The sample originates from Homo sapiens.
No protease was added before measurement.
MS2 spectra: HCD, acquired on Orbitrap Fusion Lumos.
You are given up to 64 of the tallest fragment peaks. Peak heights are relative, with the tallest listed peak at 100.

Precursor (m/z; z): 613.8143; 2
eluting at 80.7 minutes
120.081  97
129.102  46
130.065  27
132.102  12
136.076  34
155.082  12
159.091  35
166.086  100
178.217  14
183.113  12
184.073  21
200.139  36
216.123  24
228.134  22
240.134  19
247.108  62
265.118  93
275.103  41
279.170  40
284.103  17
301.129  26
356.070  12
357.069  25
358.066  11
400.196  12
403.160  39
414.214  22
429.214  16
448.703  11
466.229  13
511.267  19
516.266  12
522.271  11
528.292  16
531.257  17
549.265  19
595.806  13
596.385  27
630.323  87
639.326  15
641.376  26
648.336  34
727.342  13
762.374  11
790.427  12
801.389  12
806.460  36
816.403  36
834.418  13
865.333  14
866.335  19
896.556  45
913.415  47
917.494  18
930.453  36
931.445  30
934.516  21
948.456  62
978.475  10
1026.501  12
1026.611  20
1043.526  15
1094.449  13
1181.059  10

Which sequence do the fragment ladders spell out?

The 2+ precursor ion, m/z 613.8143, has neutral mass 1225.614 Da.

From a start of water plus a proton (19.018), the y ions read from the C-terminal end:
y1 166.086: +147.068 = F
y2 279.170: +113.084 = L/I
y(n) 806.460: +527.290 = residues not identified by this step
y(n) 934.516: +128.056 = Q
Subtract the last y ion from the whole peptide (MH+): 292.11 = a gap that fits E + Y (order open)

b series, N-terminal residue first, counted from a proton (1.007):
b(n) 549.265: +548.258 = residues not identified by this step
b(n) 648.336: +99.071 = V
b(n) 834.418: +186.082 = W
b(n) 948.456: +114.038 = N
Remainder from the last b ion to MH+ minus water: 260.15 = a gap that fits F + L/I (order open)

Between the cleavages of b 549.265 and y 806.460, by the precursor mass: 128.10 = K

These steps get as far as <gap 292.11>QKVWNLF, leaving the gaps open. Any L could be I.

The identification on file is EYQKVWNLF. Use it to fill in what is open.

EY weighs 292.106, for the gap of 292.11.
Calculated mass 1225.613 Da; observed 1225.614 Da.

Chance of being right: 99%
Peaks accounted for:
120.081  imm. F
136.076  imm. Y
159.091  imm. W
166.086  y1
200.139  internal-NL-CO
228.134  internal-NL
265.118  a2
275.103  b2-H2O
279.170  y2
301.129  internal-WN
400.196  internal-VWN
403.160  b3-H2O
414.214  internal-WNL
522.271  b8-H2O++
528.292  internal-KVWN
531.257  b4-H2O
549.265  b4
630.323  b5-H2O
648.336  b5
806.460  y6
816.403  b6-H2O
834.418  b6
917.494  y7-NH3
930.453  b7-H2O
934.516  y7
948.456  b7
1043.526  b8-H2O